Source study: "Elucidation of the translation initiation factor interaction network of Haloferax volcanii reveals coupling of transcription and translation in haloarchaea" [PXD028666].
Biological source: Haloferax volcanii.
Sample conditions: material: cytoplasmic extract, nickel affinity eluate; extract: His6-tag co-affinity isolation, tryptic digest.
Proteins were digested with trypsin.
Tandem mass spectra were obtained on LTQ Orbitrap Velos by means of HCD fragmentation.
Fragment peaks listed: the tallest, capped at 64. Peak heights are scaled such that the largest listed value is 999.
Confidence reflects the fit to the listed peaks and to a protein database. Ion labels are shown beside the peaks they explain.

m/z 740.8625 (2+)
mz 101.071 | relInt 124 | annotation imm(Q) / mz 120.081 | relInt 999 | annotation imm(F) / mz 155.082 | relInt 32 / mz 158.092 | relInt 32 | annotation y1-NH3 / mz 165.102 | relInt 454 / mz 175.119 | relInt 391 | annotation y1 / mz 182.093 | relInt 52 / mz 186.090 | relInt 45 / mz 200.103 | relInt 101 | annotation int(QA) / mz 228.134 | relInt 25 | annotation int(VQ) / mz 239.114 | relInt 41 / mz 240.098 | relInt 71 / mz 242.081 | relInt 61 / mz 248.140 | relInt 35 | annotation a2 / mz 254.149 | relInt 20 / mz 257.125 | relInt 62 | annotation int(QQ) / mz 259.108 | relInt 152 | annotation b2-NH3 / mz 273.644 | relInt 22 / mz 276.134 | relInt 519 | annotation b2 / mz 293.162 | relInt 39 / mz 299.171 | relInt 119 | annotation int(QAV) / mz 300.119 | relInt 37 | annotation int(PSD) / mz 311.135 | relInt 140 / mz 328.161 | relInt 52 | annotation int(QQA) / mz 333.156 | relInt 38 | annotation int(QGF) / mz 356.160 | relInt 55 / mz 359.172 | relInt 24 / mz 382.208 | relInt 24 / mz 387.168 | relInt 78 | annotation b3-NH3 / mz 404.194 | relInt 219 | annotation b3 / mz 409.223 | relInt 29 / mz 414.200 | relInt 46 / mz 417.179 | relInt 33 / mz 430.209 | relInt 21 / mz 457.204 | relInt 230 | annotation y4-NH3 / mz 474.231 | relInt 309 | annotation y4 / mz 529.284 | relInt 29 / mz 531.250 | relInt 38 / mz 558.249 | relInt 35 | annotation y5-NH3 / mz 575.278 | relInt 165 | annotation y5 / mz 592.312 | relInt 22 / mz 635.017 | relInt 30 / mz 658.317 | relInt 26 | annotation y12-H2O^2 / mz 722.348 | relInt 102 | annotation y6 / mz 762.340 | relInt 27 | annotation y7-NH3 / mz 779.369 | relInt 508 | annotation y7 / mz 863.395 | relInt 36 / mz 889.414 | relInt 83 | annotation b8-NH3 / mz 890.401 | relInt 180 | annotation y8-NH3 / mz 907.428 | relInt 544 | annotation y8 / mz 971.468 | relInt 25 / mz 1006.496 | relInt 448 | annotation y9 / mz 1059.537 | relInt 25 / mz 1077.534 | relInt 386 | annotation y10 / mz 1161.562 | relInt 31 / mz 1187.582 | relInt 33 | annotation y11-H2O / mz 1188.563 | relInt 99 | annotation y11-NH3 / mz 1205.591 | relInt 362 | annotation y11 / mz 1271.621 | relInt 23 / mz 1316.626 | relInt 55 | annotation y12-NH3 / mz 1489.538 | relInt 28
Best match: FQQAVQGFTPSDR (firm, 99%)
Modified residues: none
Molecular formula: C65H97N19O21
Calculated mass: 1479.7106 Da
Matched intensity: 81%
Bond coverage: 9 of 12
Source protein: Amidohydrolase (JK351_18195, A0A8T5CFY2)
Species: Haloferax volcanii
Order taken from the database: F1-Q2, P10-D12